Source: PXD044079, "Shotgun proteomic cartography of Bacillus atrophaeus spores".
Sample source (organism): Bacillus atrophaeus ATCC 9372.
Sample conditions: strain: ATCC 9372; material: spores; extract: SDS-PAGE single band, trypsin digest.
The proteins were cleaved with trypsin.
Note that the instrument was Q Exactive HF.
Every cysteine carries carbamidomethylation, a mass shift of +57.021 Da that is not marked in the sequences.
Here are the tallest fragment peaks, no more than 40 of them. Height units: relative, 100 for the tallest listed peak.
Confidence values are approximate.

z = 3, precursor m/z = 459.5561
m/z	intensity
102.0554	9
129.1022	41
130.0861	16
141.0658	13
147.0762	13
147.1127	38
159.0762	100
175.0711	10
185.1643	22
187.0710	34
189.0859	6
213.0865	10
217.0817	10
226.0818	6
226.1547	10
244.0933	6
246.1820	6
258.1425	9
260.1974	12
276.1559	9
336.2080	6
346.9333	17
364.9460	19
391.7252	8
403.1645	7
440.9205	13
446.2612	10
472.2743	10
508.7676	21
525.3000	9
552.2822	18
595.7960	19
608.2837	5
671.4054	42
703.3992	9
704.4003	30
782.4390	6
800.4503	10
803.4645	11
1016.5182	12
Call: DASSSEEPKGLEK (confidence 99%)
Modified residues: none
Molecular formula: C56H93N15O25
Monoisotopic mass: 1375.6467 Da
Explained intensity: 70%
Bond coverage: 8 of 12
Protein match: Proline--tRNA ligase (proS, A0ABN3Z888)
Location: 242-254
Taxon: Bacillus atrophaeus
Fragment matches: 159.08 = a2+; 671.41 = y6+; 129.10 = y1-H2O+; 147.11 = y1+; 187.07 = b2+; 508.77 = y9++; 595.80 = y11++; 552.28 = y10++; 130.09 = y1-NH3+; 147.08 = int(SS-CO); 1016.52 = y9+; 800.45 = y7+; 226.15 = int(PK); 217.08 = int(SE); 446.26 = y4+; 175.07 = int(SS); 102.06 = E immonium; 525.30 = int(PKGLE); 276.16 = y2+; 258.14 = y2-H2O+; 391.73 = y7-H2O++; 336.21 = y6++; 782.44 = y7-H2O+; 189.09 = int(SE-CO)